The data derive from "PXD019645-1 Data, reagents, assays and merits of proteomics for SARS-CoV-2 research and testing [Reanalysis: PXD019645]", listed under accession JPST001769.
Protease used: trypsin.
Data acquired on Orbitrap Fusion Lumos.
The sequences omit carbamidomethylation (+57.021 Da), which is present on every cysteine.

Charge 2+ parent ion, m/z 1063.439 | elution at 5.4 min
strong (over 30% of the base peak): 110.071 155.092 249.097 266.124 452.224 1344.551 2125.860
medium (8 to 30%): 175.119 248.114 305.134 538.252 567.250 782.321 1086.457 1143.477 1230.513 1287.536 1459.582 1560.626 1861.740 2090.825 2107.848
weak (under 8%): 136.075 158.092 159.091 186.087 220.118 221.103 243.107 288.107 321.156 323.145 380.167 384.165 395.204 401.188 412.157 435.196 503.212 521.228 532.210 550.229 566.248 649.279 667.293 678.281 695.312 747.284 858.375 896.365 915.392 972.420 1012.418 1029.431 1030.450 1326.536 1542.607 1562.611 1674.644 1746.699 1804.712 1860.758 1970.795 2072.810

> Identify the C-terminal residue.
R, arginine.

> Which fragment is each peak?
y1 +R	175.119
y3 +GY	395.204
y4 +G	452.224
y5 +D	567.250
y6 +Q	695.312
y7 +Y	858.375
y8 +G	915.392
y9 +G	972.420
y10 +G	1029.431
y11 +G	1086.457
y12 +G	1143.477
y13 +S	1230.513
y14 +G	1287.536
y15 +G	1344.551
y16 +D	1459.582
y17 +T	1560.626
y18 +W	1746.699
y20 +GG	1860.758
b2 +HQ	266.124
b3 +G	323.145
b4 +G	380.167
b5 +W	566.248
b6 +T	667.293
b7 +D	782.321
b9 +GG	896.365
b18	1674.644
y1-17	158.092
y2-17	321.156
y4-17	435.196
y5-17	550.229
y6-17	678.281
y10-17	1012.418
y15-18	1326.536
y21-18	1970.795
b2-18	248.114
b2-17	249.097
b3-18	305.134
b6-18	649.279
b17-17	1542.607
a5	538.252
parent	2125.860
int QG	186.087
int QGG	243.107
H immonium	110.071
Y immonium	136.075
W immonium	159.091

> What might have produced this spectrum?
{"HQGGWTDGGSGGGGGYQDGGYR": 0.99}

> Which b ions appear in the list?
b2, b3, b4, b5, b6, b7, b9 and b18.

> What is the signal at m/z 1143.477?
The ion observed at m/z 1143.477 is y12. It represents the last 12 residues (GGGGGYQDGGYR), charge 1+.

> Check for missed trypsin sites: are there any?
Zero.